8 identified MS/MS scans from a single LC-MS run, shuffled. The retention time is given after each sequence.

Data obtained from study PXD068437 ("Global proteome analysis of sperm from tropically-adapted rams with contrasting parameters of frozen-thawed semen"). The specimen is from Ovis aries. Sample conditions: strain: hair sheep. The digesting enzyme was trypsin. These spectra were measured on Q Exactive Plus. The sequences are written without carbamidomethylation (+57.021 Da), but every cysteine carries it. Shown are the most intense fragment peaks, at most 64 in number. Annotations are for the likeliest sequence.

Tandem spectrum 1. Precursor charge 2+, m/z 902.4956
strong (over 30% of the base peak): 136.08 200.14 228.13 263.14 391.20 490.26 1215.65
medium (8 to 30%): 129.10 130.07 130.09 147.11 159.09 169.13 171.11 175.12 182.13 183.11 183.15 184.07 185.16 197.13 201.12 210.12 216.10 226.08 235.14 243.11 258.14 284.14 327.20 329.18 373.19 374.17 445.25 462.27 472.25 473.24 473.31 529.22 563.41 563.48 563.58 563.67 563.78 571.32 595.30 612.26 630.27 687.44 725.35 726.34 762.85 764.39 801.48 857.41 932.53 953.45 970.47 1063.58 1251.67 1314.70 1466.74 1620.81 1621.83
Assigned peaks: y1 at 147.11 | y4 at 473.31 | y6 at 687.44 | y7 at 801.48 | y8 at 932.53 | y10 at 1215.65 | b2 at 228.13 | b3 at 391.20 | b4 at 490.26 | y1-H2O at 129.10 | y1-NH3 at 130.09 | b2-H2O at 210.12 | b3-H2O at 373.19 | b3-NH3 at 374.17 | b4-H2O at 472.25 | b4-NH3 at 473.24 | b5-H2O at 571.32 | a2 at 200.14 | a4 at 462.27 | internal VP-CO at 169.13 | internal VP at 197.13 | internal NT at 216.10 | internal VY-CO at 235.14 | internal VY at 263.14 | internal PW at 284.14 | internal NLV at 327.20 | internal NTI at 329.18 | internal PWMNT at 630.27 | imm. Y at 136.08 | imm. W at 159.09
Assignment: QVYVVPWMNTINLVK
Chance of being right: 99%
RT: 94.7 min

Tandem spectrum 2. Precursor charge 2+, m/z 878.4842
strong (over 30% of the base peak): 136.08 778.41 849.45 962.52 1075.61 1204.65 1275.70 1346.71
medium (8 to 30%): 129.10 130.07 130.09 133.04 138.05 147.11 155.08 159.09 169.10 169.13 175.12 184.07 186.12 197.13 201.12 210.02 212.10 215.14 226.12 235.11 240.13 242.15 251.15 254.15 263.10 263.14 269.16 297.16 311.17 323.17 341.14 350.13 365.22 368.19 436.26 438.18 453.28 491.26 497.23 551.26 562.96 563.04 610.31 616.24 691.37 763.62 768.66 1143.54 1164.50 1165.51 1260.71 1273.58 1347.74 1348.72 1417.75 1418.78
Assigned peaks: y1 at 175.12 | y5 at 491.26 | y7 at 691.37 | y8 at 778.41 | y9 at 849.45 | y10 at 962.52 | y11 at 1075.61 | y12 at 1204.65 | y13 at 1275.70 | y14 at 1346.71 | y15 at 1417.75 | b3 at 242.15 | internal AGP at 226.12 | internal PAA at 240.13 | internal AGPA at 297.16 | internal PAAA at 311.17
Assignment: LAGPAAAELLASTVATGSR
Chance of being right: 99%
RT: 76.2 min

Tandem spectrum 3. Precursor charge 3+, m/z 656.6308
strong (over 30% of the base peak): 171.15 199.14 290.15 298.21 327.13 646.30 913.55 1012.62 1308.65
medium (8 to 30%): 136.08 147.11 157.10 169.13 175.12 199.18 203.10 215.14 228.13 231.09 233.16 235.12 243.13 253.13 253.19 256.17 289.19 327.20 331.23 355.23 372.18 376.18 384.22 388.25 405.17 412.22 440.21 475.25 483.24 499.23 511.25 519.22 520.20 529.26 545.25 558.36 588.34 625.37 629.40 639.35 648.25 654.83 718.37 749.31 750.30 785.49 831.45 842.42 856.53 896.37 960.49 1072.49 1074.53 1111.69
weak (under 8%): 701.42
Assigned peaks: y1 at 175.12 | y2 at 290.15 | y3 at 405.17 | y4 at 519.22 | y5 at 648.25 | y6 at 749.31 | y7 at 896.37 | b4 at 499.23 | b5 at 646.30 | b6²⁺ at 372.18 | b7 at 842.42 | internal PYHF at 545.25 | imm. Y at 136.08
Assignment: TPYHFPVTEFTENN(deam)DR
Chance of being right: 98%
RT: 53.0 min

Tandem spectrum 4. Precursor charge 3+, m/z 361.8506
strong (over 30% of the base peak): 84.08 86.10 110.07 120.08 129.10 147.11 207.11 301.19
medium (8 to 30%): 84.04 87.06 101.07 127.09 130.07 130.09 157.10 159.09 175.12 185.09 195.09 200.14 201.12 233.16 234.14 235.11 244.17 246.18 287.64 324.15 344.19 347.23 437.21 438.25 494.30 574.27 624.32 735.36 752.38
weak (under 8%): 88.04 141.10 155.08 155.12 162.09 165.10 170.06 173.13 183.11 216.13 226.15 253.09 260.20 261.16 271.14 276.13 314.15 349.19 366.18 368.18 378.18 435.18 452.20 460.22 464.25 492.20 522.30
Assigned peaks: y1 at 147.11 | y2 at 244.17 | y3 at 301.19 | y4 at 438.25 | y5 at 624.32 | y6 at 752.38 | b2 at 185.09 | b4 at 460.22 | y1-H2O at 129.10 | y1-NH3 at 130.09 | y2-H2O at 226.15 | y6-NH3 at 735.36 | y6-NH3²⁺ at 368.18 | b3-H2O at 314.15 | a2 at 157.10 | internal QWH at 452.20 | imm. Q-NH3 at 84.04 | imm. K-NH3 at 84.08 | imm. Q at 101.07 | imm. H at 110.07 | imm. F at 120.08 | imm. W at 159.09
Assignment: PSFQWHGPK
Chance of being right: 99%
RT: 33.5 min

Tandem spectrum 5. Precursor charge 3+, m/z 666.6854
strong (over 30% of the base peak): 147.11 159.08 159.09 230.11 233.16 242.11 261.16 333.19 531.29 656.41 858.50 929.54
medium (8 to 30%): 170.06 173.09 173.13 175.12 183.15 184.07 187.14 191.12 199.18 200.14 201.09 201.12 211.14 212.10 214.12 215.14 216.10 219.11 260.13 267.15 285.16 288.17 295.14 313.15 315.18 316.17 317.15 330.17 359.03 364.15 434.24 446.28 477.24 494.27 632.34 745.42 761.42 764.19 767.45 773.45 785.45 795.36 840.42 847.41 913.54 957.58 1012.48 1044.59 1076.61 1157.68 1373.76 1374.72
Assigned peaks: y1 at 147.11 | y2 at 333.19 | y3 at 446.28 | y5 at 656.41 | y6 at 785.45 | y7 at 913.54 | y8 at 1044.59 | y9 at 1157.68 | y11 at 1373.76 | b2 at 159.08 | b3 at 260.13 | y2-H2O at 315.18 | y2-NH3 at 316.17 | y6-H2O at 767.45 | b3-H2O at 242.11 | b4-H2O at 313.15 | internal GTA-H2O at 212.10 | internal GTA at 230.11 | internal FSEL at 477.24 | imm. W at 159.09
Assignment: TGTAFFSELMKEPILWK
Chance of being right: 99%
RT: 99.0 min

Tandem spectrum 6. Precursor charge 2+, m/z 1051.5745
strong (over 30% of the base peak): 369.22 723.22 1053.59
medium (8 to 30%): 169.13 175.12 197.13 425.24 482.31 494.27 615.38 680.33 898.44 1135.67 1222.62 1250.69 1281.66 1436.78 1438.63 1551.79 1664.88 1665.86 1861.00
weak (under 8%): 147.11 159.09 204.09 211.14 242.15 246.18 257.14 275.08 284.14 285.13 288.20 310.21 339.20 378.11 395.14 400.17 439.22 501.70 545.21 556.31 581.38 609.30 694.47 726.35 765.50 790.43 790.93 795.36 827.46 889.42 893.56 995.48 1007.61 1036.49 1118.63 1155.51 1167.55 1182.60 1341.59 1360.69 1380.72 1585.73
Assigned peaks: y1 at 175.12 | y3 at 369.22 | y4 at 482.31 | y5 at 581.38 | y6 at 694.47 | y7 at 765.50 | y8 at 893.56 | y9 at 1007.61 | y10 at 1135.67 | y11 at 1250.69 | y12 at 1436.78 | y13 at 1551.79 | y14 at 1664.88 | y16 at 1861.00 | b3 at 242.15 | b4 at 339.20 | y10-NH3 at 1118.63 | internal PVL at 310.21 | internal PVLD at 425.24 | internal PVLDWD at 726.35 | imm. W at 159.09
Assignment: AAVPVLDWDQNQALVLPPR
Chance of being right: 99%
RT: 83.1 min

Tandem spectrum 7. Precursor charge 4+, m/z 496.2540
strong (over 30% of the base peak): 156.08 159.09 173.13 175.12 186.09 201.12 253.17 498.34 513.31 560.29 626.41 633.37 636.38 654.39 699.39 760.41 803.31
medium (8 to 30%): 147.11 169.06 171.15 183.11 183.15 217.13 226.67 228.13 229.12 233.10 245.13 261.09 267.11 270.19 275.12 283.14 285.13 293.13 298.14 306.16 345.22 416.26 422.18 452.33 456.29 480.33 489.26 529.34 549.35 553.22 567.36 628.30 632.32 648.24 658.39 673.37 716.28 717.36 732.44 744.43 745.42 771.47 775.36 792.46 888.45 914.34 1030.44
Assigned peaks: y1 at 156.08 | y2 at 293.13 | y3 at 422.18 | y4 at 553.22 | y5 at 716.28 | y6 at 803.31 | y8 at 1030.44 | b2 at 270.19 | b4 at 480.33 | b5 at 567.36 | b6 at 654.39 | y2-H2O at 275.12 | y7-NH3 at 914.34 | b2-NH3 at 253.17 | b3-H2O²⁺ at 175.12 | b5-H2O at 549.35 | b6-H2O at 636.38 | a4 at 452.33
Assignment: IRPISSIGQVQSYMEHH
Chance of being right: 99%
RT: 52.9 min

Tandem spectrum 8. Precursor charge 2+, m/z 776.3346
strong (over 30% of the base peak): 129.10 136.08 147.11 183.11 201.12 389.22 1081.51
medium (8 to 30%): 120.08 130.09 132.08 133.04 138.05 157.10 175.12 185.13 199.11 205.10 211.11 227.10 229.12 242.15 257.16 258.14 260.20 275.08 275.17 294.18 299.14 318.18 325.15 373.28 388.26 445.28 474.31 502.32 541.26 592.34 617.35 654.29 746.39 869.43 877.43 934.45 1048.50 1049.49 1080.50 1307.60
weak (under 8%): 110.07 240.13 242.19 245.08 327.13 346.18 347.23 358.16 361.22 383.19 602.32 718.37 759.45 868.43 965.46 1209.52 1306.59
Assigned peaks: y1 at 147.11 | y2 at 260.20 | y3 at 373.28 | y5 at 617.35 | y6 at 746.39 | y7 at 877.43 | y8 at 934.45 | y9 at 1049.49 | y10 at 1209.52 | b2 at 229.12 | y1-H2O at 129.10 | y1-NH3 at 130.09 | y2-H2O at 242.19 | b2-H2O at 211.11 | b3-H2O at 325.15 | a2 at 201.12 | internal DEL at 358.16 | imm. C(cam) at 133.04
Assignment: EVNCN(deam)GMEDELIK
Chance of being right: 99%
RT: 38.1 min